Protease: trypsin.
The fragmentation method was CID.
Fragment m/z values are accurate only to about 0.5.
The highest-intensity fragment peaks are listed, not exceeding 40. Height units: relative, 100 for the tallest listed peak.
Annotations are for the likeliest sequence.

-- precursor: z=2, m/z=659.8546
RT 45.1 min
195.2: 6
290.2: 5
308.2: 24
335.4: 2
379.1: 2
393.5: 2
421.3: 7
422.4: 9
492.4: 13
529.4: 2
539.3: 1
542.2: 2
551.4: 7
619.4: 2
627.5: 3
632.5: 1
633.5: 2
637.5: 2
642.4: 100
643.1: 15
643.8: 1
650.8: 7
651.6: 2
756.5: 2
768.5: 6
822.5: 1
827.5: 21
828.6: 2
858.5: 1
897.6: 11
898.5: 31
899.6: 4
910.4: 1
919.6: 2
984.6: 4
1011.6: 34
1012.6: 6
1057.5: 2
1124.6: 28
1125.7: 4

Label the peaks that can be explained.
y3 = 335.4, y4 = 422.4, y5 = 551.4, y7 = 827.5, y8 = 898.5, y9 = 1011.6, y10 = 1124.6, b2 = 195.2, b3 = 308.2, b4 = 421.3, b5 = 492.4, b7 = 768.5, b8 = 897.6, b9 = 984.6, b3-H2O = 290.2, a6 = 627.5, precursor-H2O++ = 650.8, y7 isotope = 828.6, y8 isotope = 899.6, y9 isotope = 1012.6, y10 isotope = 1125.7

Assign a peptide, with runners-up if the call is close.
GHLIAYLESSTK - 99%

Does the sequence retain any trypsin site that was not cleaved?
None.

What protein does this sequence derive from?
Cytochrome c domain-containing protein (A0A8W8MEF6), residues 117 to 128 (not unique: other genes encoding it, 6).